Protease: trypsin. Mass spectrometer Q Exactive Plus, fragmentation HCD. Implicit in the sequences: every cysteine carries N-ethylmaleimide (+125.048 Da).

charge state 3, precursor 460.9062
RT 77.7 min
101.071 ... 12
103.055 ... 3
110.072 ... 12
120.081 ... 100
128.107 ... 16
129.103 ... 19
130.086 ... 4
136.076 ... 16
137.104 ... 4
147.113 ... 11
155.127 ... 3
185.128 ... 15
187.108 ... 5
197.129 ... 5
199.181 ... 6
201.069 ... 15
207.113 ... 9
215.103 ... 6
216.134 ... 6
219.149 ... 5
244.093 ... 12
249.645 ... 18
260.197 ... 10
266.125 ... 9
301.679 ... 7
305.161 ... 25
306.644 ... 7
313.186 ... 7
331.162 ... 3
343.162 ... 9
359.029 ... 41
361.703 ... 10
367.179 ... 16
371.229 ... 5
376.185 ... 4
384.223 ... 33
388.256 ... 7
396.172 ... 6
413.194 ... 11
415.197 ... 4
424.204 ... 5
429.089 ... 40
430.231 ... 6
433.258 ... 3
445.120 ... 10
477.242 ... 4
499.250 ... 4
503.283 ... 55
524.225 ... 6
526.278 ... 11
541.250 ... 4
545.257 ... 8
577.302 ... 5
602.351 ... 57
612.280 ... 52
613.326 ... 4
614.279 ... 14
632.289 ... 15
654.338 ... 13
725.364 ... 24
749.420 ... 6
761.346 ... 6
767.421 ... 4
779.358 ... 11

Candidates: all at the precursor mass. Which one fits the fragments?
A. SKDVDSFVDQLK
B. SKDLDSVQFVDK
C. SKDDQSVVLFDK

Answer: A
In terms of matched b and y ions, the counts are 13 for A, 3 for B and 3 for C.

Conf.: confident, 99%
Fragment assignments:
mz,ion
101.071,immonium Q
120.081,immonium F
129.103,y1-H2O
130.086,y1-NH3
147.113,y1
216.134,b2
260.197,y2
301.679,y5++
331.162,b3
343.162,int VDQ
371.229,y3-NH3
388.256,y3
430.231,b4
503.283,y4
545.257,b5
602.351,y5
614.279,b6-H2O
632.289,b6
749.420,y6
761.346,b7-H2O
779.358,b7